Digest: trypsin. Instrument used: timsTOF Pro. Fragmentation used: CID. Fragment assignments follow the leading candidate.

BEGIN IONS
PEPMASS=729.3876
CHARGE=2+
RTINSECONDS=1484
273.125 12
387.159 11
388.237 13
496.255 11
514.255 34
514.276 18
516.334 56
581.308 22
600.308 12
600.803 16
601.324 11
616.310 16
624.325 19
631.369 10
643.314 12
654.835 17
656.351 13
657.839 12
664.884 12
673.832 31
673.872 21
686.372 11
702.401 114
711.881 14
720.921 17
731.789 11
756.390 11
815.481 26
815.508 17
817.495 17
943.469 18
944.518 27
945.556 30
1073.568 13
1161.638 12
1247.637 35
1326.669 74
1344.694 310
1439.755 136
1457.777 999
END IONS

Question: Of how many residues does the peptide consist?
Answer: Its length is 13 residues.

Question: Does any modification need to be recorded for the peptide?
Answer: No, nothing to report.

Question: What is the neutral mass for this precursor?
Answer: 1456.761 Da. Working: subtract the proton mass 1.00728 from the m/z, then multiply by 2.

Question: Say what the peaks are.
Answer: 516.334 = y4; 631.369 = y5 +D; 702.401 = y6 +A; 815.481 = y7 +I; 944.518 = y8 +E; 1073.568 = y9 +E; 1247.637 = y11 +SS; 624.325 = y11²⁺; 1344.694 = y12 +P; 514.255 = b5; 643.314 = b6 +E; 756.390 = b7 +I; 656.351 = b12²⁺; 1326.669 = y12-H2O; 496.255 = b5-H2O; 1457.777 = parent

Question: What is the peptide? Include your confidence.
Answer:
1. IPSSEEIADRVNK: very high

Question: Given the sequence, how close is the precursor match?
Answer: Calculation gives m/z 729.3834, hence an error of +5.8 ppm.

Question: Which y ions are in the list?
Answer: y4, y5, y6, y7, y8, y9, y11 and y12.